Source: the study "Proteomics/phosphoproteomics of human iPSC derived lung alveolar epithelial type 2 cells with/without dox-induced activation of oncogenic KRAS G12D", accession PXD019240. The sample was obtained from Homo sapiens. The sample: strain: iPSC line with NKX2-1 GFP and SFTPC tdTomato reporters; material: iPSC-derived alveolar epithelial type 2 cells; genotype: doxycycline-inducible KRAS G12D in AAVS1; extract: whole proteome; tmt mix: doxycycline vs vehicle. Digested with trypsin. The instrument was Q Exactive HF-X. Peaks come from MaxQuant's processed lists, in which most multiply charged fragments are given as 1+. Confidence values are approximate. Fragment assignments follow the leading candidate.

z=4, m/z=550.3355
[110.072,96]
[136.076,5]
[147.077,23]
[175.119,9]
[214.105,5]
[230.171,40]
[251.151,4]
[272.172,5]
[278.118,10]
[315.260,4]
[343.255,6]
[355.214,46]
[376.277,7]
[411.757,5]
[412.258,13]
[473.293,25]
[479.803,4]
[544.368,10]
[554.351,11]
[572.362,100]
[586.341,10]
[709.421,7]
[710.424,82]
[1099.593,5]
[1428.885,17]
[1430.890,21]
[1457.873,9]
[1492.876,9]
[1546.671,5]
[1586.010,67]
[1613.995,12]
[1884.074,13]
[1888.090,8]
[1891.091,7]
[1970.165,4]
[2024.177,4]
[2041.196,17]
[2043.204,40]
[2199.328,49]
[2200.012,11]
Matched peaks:
imm Y 136.076
tag ion 230.171
a1 315.260
b1 343.255
y1 376.277
b3 586.341
Possible identities:
1. [+229.1629]-LQDYEEK[+229.1629]TK[+229.1629]K[+229.1629], probability 0.90
Molecular formula: C88[13C]16H172N18[15N]4O28
Mass error: -0.0 ppm
Intensity explained: 9%
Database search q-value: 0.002
Protein's organism: Homo sapiens
Measured neutral mass: 2197.313 Da
Residues the ladder does not order: Q2-D3, Y4-K9